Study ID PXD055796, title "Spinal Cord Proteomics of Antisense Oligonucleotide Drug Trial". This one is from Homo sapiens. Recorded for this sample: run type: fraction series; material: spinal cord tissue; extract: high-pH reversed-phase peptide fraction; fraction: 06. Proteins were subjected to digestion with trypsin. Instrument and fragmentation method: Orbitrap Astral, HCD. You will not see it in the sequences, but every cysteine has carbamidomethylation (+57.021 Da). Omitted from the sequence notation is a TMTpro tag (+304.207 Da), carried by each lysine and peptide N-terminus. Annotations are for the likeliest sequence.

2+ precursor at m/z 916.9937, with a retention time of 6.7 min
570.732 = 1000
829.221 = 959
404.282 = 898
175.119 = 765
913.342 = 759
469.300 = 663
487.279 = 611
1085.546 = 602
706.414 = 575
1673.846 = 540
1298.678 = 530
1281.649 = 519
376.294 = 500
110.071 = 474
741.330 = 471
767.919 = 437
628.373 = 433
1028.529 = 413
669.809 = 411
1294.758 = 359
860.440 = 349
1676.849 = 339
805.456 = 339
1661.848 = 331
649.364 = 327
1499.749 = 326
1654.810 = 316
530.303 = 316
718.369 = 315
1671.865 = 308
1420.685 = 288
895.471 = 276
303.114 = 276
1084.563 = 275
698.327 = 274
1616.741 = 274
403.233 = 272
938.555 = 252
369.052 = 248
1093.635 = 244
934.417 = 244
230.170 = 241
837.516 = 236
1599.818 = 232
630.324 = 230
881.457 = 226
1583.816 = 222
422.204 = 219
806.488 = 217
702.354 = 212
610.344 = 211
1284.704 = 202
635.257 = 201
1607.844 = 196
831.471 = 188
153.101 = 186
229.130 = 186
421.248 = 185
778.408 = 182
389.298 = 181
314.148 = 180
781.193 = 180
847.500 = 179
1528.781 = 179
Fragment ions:
y1 175.12
int. GMN 303.11
b1 404.28
y5 530.30
b3 649.36
y7 718.37
b5 805.46
y9 860.44
y11 1028.53
y12 1085.55
Assignment: VMNVGAPAAGMNAAVR
ID confidence: very strong, 98%
Calculated monoisotopic mass: 1831.9721 Da
Intensity explained: 20%
Bonds covered: 8 of 15
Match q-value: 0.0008
Neutral mass: 1831.973 Da